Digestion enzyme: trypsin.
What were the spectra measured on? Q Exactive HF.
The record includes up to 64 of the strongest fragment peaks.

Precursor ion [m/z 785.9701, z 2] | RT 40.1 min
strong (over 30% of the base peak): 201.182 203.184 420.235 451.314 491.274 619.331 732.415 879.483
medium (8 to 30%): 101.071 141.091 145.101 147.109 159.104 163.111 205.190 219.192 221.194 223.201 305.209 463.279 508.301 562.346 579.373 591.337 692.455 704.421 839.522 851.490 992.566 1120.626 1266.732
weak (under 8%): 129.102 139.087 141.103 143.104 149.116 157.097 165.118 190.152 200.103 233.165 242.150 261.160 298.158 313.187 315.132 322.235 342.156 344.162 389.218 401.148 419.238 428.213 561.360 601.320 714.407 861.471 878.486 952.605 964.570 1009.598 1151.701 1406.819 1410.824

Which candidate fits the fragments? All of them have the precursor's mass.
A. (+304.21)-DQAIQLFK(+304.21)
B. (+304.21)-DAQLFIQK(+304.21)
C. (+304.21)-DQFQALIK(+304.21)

Selected: B, (+304.21)-DAQLFIQK(+304.21). Matched b and y fragment ions: 8 for A, 13 for B and 4 for C.

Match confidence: 99%
Matched peaks: imm Q at 101.071 | int. AQ at 200.103 | int. LF-CO at 233.165 | int. QL at 242.150 | int. LF at 261.160 | whole tag at 305.209 | int. AQL at 313.187 | int. QLF at 389.218 | b1 at 420.235 | y1 at 451.314 | a2 at 463.279 | b2 at 491.274 | y2-H2O at 561.360 | y2-NH3 at 562.346 | y2 at 579.373 | a3 at 591.337 | b3-H2O at 601.320 | b3 at 619.331 | y3 at 692.455 | a4 at 704.421 | b4-H2O at 714.407 | b4 at 732.415 | y4 at 839.522 | a5 at 851.490 | b5-H2O at 861.471 | b5 at 879.483 | y5 at 952.605 | a6 at 964.570 | b6 at 992.566 | b7 at 1120.626 | y7 at 1151.701